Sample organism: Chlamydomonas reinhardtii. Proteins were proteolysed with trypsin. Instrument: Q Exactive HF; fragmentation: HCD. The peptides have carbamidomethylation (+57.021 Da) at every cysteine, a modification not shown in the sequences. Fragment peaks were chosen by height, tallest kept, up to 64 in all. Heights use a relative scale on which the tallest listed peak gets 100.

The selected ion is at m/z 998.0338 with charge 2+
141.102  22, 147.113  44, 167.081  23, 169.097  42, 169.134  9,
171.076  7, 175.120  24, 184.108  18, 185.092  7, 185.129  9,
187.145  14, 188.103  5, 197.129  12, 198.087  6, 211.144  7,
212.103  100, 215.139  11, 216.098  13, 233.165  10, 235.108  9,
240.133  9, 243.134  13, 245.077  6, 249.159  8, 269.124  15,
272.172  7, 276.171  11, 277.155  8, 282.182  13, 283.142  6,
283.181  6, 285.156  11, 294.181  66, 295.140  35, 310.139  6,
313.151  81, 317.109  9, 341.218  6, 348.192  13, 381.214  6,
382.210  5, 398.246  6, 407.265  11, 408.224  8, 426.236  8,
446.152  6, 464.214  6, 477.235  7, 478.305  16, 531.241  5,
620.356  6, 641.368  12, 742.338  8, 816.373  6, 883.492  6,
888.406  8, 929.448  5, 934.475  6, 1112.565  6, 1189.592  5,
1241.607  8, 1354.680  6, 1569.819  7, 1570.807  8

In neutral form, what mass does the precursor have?
First m/z − 1.00728, then × 2: 1994.053 Da.

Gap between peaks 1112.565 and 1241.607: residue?
Gap of 129.042 observed, consistent with residue mass 129.043 for glutamate (E).

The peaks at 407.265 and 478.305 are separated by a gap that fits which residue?
The gap equals 71.040 and corresponds to alanine (A), which has a residue mass of 71.037.

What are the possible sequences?
PNTLSNDEKLELYALFK
Chance of being right: 99%

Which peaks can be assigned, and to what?
| m/z | ion |
|---|---|
| 147.113 | y1 |
| 184.108 | a2 |
| 185.129 | internal-AL |
| 187.145 | internal-TL-CO |
| 188.103 | internal-NT-CO |
| 197.129 | internal-TL-H2O |
| 198.087 | internal-NT-H2O |
| 212.103 | b2 |
| 215.139 | internal-TL |
| 216.098 | internal-NT |
| 235.108 | internal-YA |
| 243.134 | internal-LE |
| 245.077 | internal-DE |
| 276.171 | y2-H2O |
| 277.155 | y2-NH3 |
| 285.156 | a3 |
| 294.181 | y2 |
| 295.140 | b3-H2O |
| 313.151 | b3 |
| 317.109 | internal-SND |
| 348.192 | internal-LYA |
| 407.265 | y3 |
| 408.224 | b4-H2O |
| 426.236 | b4 |
| 446.152 | internal-SNDE |
| 477.235 | internal-ELYA |
| 478.305 | y4 |
| 641.368 | y5 |
| 742.338 | b7 |
| 883.492 | y7 |
| 1112.565 | b10 |
| 1241.607 | b11 |
| 1354.680 | b12 |
| 1569.819 | y13 |